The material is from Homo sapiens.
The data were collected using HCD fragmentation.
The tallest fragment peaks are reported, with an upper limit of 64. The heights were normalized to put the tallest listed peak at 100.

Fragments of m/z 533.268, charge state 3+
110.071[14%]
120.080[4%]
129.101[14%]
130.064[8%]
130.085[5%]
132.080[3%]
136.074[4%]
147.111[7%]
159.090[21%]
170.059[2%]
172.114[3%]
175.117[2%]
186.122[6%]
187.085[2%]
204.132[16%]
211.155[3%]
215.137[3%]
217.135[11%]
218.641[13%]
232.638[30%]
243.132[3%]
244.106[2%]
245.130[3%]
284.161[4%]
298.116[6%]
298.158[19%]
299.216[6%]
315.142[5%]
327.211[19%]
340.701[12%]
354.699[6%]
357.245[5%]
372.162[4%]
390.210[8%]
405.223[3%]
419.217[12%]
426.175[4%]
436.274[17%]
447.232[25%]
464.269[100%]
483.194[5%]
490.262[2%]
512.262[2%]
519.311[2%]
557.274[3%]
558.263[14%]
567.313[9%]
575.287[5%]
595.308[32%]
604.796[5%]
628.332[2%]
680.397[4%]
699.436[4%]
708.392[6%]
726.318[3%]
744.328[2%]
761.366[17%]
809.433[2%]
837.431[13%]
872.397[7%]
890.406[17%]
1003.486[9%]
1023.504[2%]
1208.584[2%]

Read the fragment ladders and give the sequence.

The 3+ precursor at m/z 533.268 corresponds to a neutral mass of 1596.782 Da.

Reading the y ions from the C-terminus, with water plus a proton (19.018) as the start:
y1 147.111: +128.093 = K
y2 204.132: +57.021 = G
y3 390.210: +186.078 = W
y4 447.232: +57.022 = G
y5 575.287: +128.055 = Q
y6 761.366: +186.079 = W
y7 890.406: +129.040 = E
y8 1003.486: +113.080 = L/I
Gap between the last y ion and the whole peptide (MH+): 594.30 = residues left unassigned

Here is the b series, read from the N-terminus and starting from a proton (1.007):
b ion 327.211: +326.204 = residues left unassigned
b ion 464.269: +137.058 = H
b ion 595.308: +131.039 = M
b ion 708.392: +113.084 = L/I
b ion 837.431: +129.039 = E
b ion 1023.504: +186.073 = W
b ion 1208.584: +185.080 = tentatively A + N, or G + Q, order unknown
Spacing between the final b ion and MH+ minus water: 371.19 = residues left unassigned

So far the sequence reads [326.204]HMLEWQGWGK, with masses in place of the unread parts. Mass does not tell L from I, so L stands for either.

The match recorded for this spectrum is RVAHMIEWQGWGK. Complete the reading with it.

326.204: RVA, 326.207 by calculation
Calculated mass 1596.798 Da; observed 1596.782 Da.

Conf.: 0.99
Labelled peaks: imm. H 110.071 | b2-NH3++ 120.080 | y1-H2O 129.101 | y1-NH3 130.085 | y1 147.111 | imm. W 159.090 | y2-H2O 186.122 | y2 204.132 | int. IE-CO 215.137 | int. MI-CO 217.135 | b4++ 232.638 | int. IE 243.132 | int. GW 244.106 | int. MI 245.130 | b5++ 298.158 | a3 299.216 | int. WQ 315.142 | b3 327.211 | b6++ 354.699 | int. WQG 372.162 | y3 390.210 | b7++ 419.217 | a4 436.274 | y4 447.232 | b4 464.269 | b8++ 512.262 | y5-NH3 558.263 | a5 567.313 | y5 575.287 | b5 595.308 | b10++ 604.796 | a6 680.397 | b6 708.392 | y6 761.366 | a7 809.433 | b7 837.431 | y7-H2O 872.397 | y7 890.406 | y8 1003.486 | b8 1023.504 | b10 1208.584